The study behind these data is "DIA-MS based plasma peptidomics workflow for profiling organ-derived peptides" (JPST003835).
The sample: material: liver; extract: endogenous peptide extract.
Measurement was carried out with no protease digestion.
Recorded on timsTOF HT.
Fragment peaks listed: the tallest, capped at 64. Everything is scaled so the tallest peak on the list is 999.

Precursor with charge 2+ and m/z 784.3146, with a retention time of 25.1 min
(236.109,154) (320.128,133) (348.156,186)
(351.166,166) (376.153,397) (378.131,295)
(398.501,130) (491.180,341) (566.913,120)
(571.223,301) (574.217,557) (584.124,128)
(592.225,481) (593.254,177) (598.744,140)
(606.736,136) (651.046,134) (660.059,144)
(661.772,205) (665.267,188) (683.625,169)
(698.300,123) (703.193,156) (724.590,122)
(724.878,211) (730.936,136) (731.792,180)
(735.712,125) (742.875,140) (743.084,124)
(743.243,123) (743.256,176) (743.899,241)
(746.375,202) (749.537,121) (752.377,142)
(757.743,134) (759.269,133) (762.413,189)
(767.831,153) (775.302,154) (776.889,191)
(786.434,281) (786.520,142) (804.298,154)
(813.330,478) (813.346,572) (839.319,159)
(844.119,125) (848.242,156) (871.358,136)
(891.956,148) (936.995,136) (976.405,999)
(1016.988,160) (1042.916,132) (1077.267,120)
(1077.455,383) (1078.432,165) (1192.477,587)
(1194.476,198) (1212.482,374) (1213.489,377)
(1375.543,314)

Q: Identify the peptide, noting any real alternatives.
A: (+42.01)-ADFDTYDDRAYSS 98%

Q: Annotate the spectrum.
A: y8 at 976.41; y10 at 1192.48; b5-H2O at 574.22; b5 at 592.23; y7 at 813.33; b3 at 376.15; y9 at 1077.46; b10 13C at 1213.49; b10 at 1212.48; b4 at 491.18; b11 at 1375.54; b9 2+ at 571.22; internal DFD at 378.13; y11-NH3 2+ at 661.77; b10-H2O at 1194.48; a3 at 348.16; b12 2+ at 731.79; prec-H2O 2+ at 775.30; b10 2+ at 606.74; y6 at 698.30

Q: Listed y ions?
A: y6, y7, y8, y9 and y10.